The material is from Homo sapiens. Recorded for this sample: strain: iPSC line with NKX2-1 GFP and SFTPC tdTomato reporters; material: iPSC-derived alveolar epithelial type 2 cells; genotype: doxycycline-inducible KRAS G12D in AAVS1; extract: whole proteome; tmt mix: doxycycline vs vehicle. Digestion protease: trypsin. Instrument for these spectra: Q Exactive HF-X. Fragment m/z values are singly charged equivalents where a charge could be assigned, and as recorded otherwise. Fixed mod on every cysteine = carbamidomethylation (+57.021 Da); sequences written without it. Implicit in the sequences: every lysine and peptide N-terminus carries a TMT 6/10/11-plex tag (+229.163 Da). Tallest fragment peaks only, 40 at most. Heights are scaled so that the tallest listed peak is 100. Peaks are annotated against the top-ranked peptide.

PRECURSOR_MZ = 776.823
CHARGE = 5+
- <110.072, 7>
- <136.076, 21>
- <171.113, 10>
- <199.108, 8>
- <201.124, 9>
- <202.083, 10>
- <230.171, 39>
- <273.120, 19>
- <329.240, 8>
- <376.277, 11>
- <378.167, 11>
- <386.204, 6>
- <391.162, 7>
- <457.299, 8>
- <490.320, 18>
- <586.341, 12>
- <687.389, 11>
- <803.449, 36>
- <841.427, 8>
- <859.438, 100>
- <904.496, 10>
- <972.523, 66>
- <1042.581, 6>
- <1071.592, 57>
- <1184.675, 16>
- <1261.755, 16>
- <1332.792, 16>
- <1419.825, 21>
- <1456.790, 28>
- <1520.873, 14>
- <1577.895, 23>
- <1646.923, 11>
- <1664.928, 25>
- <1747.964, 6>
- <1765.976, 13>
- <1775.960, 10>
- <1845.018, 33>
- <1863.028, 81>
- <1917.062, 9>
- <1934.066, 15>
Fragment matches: y1 376.277 | y3 490.320 | y6 803.449 | y7 904.496 | y8 1261.755 | y9 1332.792 | y10 1419.825 | y11 1520.873 | y12 1577.895 | y13 1664.928 | y14 1765.976 | y15 1863.028 | y16 1934.066 | b1 329.240 | b2 457.299 | b3 586.341 | b4 687.389 | b6 859.438 | b7 972.523 | b8 1071.592 | b9 1184.675 | b12 1456.790 | y13-H2O 1646.923 | y14-H2O 1747.964 | y15-H2O 1845.018 | b6-H2O 841.427 | PT-CO internal 171.113 | PT internal 199.108 | IS internal 201.124 | SN internal 202.083 | SNA internal 273.120 | YVD internal 378.167 | ISNA internal 386.204 | immonium Y 136.076 | whole tag 230.171
Call: VQETGDIVISNAYVDLAPTSGTSAKTPSEGGK
Reliability: 99%
Modified residues: only the fixed ones; Formula: C160[13C]12H282N39[15N]3O58; Monoisotopic mass: 3879.0722 Da; Cleavages seen: 22 of 31; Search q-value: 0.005; Source protein: Peroxisomal multifunctional enzyme type 2 (HSD17B4, P51659); Position in protein: 590-621; Precursor neutral mass: 3879.079 Da; Residues the ladder does not order: G5-D6, S10-A12, Y13-L16, P27-E29